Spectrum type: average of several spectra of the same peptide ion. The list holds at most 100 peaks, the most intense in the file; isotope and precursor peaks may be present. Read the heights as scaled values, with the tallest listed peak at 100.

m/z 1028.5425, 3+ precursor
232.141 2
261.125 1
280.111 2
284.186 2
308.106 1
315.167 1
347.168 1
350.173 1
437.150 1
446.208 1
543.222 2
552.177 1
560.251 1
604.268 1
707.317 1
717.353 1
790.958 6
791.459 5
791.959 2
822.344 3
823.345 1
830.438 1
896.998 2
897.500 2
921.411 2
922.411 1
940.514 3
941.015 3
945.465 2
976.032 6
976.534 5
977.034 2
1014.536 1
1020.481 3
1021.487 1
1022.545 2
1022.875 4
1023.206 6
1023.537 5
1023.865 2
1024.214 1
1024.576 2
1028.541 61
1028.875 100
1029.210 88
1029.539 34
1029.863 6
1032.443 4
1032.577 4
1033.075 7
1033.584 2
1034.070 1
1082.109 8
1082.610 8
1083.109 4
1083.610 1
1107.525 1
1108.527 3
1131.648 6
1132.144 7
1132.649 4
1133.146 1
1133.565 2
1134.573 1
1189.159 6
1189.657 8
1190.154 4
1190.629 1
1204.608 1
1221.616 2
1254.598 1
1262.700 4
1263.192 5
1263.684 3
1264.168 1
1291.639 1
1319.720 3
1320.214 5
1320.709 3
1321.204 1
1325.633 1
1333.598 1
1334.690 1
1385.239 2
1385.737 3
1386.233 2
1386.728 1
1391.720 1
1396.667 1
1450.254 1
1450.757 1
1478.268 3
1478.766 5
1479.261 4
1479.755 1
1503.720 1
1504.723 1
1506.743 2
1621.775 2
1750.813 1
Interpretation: KGEMNFDVVIASPDAMRVVGQLGQVLGPR
Match confidence: 99%
Lower-ranked matches: none
Mods: none
Bond coverage: 12 of 28
From protein: Large ribosomal subunit protein uL1 (rplA, P0A7L0)
Residues: 106-134
Identified fragments:
m/z 1028.875: prec 3+ M+1
m/z 1029.210: prec 3+ M+2
m/z 1028.541: prec 3+
m/z 1029.539: prec 3+ M+3
m/z 1082.610: y21 2+ M+1
m/z 1189.657: y23 2+ M+1
m/z 1082.109: y21 2+
m/z 1132.144: y22 2+ M+1
m/z 1033.075: y20 2+ M+1
m/z 790.958: y15 2+
m/z 1189.159: y23 2+
m/z 1023.206: prec-NH3 3+ M+1
m/z 1131.648: y22 2+
m/z 976.032: y19 2+
m/z 976.534: y19 2+ M+1
m/z 1263.192: y24 2+ M+1
m/z 1320.214: y25 2+ M+1
m/z 1023.537: prec-NH3 3+ M+2
m/z 791.459: y15 2+ M+1
m/z 1478.766: y28 2+ M+1
m/z 1032.577: y20 2+
m/z 1083.109: y21 2+ M+2
m/z 1022.875: prec-NH3 3+
m/z 1190.154: y23 2+ M+2
m/z 1262.700: y24 2+
m/z 1132.649: y22 2+ M+2
m/z 1479.261: y28 2+ M+2
m/z 1319.720: y25 2+
m/z 1263.684: y24 2+ M+2
m/z 1385.737: y26 2+ M+1
m/z 1320.709: y25 2+ M+2
m/z 940.514: y18 2+
m/z 822.344: b7
m/z 1478.268: y28 2+
m/z 941.015: y18 2+ M+1
m/z 1020.481: b9
m/z 1033.584: y20 2+ M+2
m/z 977.034: y19 2+ M+2
m/z 1023.865: prec-NH3 3+ M+3
m/z 1386.233: y26 2+ M+2
m/z 1385.239: y26 2+
m/z 921.411: b8
m/z 896.998: y17 2+
m/z 897.500: y17 2+ M+1
m/z 1133.565: b10
m/z 1022.545: prec-H2O 3+
m/z 791.959: y15 2+ M+2
m/z 543.222: b5-NH3
m/z 707.317: b6
m/z 446.208: b4
m/z 1479.755: y28 2+ M+3
m/z 1503.720: b14
m/z 1204.608: b11
m/z 1083.610: y21 2+ M+3
m/z 315.167: b3
m/z 823.345: b7 M+1
m/z 1134.573: b10 M+1
m/z 1133.146: y22 2+ M+3
m/z 1264.168: y24 2+ M+3
m/z 1021.487: b9 M+1
m/z 1321.204: y25 2+ M+3
m/z 1386.728: y26 2+ M+3
m/z 922.411: b8 M+1
m/z 1291.639: b12
m/z 1504.723: b14 M+1
m/z 560.251: b5
m/z 1034.070: y20 2+ M+3

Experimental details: The biological material was derived from Escherichia coli. These are HCD spectra.